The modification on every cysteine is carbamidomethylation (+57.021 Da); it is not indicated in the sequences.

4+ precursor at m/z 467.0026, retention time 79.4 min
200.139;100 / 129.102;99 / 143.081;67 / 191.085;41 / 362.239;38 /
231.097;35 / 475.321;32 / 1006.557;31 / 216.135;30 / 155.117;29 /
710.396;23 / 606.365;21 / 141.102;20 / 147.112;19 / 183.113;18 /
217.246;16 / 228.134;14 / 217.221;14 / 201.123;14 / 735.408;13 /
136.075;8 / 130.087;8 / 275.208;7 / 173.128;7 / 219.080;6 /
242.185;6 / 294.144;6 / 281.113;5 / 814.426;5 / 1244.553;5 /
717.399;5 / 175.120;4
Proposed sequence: NISMGDLKGTLEMISKK
Match probability: 0.99
Lower-ranked matches: -
Mods: none; Theoretical neutral mass: 1863.9798 Da; Bonds covered: 9 of 16; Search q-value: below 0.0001; Source protein: Phenylalanine--tRNA ligase alpha subunit (pheS, Q8CWX1); Residues: 226-242; Protein's organism: Streptococcus mutans; Order not fixed by the main ion series: N1-I2, S3-M4, G5-K8, G9-L11
Annotated peaks:
ion	m/z
y1-H2O+	129.102
y1-NH3+	130.087
y1+	147.112
internal-IS-CO	173.128
internal-IS-H2O	183.113
internal-SM-CO	191.085
a2+	200.139
internal-IS	201.123
internal-SK	216.135
internal-SM	219.080
b2+	228.134
internal-LK	242.185
y2+	275.208
y3+	362.239
y4+	475.321
y5+	606.365
y13++	710.396
y6-H2O+	717.399
y6+	735.408
y9+	1006.557

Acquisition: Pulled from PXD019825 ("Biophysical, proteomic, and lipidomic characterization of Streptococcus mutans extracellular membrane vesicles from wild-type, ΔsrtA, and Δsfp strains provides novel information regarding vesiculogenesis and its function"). Species sampled: Streptococcus mutans serotype C. Proteolysis: trypsin. Instrument: Q Exactive HF.